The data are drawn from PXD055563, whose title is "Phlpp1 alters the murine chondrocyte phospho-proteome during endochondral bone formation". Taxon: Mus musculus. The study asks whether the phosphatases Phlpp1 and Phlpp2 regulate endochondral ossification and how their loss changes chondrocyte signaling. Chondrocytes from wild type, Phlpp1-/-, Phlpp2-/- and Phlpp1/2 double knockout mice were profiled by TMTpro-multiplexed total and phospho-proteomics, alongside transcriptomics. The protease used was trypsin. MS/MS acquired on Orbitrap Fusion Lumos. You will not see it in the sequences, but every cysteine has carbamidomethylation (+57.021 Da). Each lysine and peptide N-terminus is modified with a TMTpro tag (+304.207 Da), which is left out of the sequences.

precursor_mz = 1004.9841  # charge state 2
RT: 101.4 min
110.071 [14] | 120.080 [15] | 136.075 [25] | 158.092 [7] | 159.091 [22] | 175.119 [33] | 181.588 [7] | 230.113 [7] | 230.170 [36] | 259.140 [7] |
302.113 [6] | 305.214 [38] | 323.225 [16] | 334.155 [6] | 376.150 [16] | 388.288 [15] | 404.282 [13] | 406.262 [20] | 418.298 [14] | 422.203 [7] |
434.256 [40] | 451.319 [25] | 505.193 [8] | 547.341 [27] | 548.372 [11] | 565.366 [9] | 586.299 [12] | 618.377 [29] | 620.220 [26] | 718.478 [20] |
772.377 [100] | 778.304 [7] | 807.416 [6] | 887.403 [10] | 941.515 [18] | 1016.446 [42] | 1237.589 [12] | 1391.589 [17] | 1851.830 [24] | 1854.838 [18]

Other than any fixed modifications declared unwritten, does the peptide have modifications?
Yes, as follows: deamidation on N8.

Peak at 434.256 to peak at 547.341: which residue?
The two peaks differ by 113.085; this matches leucine or isoleucine (L/I), residue mass 113.084.

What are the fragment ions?
  120.080 immonium F
  136.075 immonium Y
  158.092 y1-NH3
  159.091 immonium W
  175.119 y1
  259.140 y2-NH3
  302.113 int. N[+0.9840]W
  305.214 cleaved tag
  334.155 int. WF
  376.150 int. PYD
  406.262 a1
  422.203 y3-NH3
  434.256 b1
  505.193 int. PYDE
  547.341 b2
  586.299 y4
  618.377 b3
  620.220 int. PYDEN[+0.9840]
  772.377 y5
  887.403 y6
  1016.446 y7
  1237.589 b8
  1391.589 y10

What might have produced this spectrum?
1. ELAPYDEN[+0.9840]WFYTR, 0.99